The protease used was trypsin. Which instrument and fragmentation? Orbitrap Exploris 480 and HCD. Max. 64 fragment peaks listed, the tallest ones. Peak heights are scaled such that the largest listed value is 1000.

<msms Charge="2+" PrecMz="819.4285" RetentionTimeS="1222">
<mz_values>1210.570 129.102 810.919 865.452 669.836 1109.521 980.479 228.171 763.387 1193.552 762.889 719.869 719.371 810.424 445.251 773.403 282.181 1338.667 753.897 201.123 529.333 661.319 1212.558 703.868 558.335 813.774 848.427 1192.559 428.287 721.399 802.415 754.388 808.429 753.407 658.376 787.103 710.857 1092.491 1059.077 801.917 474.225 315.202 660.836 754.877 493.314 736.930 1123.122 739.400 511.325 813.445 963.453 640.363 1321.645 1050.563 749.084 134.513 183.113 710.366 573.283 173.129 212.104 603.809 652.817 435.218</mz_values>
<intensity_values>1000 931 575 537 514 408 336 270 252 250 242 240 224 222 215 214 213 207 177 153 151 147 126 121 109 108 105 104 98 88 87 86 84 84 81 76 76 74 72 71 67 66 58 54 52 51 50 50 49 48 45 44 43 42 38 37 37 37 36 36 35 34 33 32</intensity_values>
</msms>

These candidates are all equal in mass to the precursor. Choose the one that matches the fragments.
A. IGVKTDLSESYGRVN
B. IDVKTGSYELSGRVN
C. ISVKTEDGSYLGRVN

It is C, ISVKTEDGSYLGRVN. The counts of b and y ions that match are 4 for A, 4 for B and 19 for C.

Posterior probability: 99%
Assignments: a2 = 173.129, b2-H2O = 183.113, b2 = 201.123, int VK = 228.171, b3-H2O = 282.181, int SVK = 315.202, b4 = 428.287, y4 = 445.251, b5-H2O = 511.325, b5 = 529.333, y5 = 558.335, b6-H2O = 640.363, b6 = 658.376, y12-H2O++ = 660.836, y12-NH3++ = 661.319, y12++ = 669.836, b13++ = 703.868, y13-H2O++ = 710.366, y13-NH3++ = 710.857, y13++ = 719.371, y13++ iso1 = 719.869, y6 = 721.399, b14++ = 753.407, y14++ = 762.889, y14++ iso1 = 763.387, b7 = 773.403, y7 = 808.429, prec-H2O++ = 810.424, prec-NH3++ = 810.919, y8-NH3 = 848.427, y8 = 865.452, y9-NH3 = 963.453, y9 = 980.479, y10-NH3 = 1092.491, y10 = 1109.521, y11-H2O = 1192.559, y11-NH3 = 1193.552, y11 = 1210.570, y12-NH3 = 1321.645, y12 = 1338.667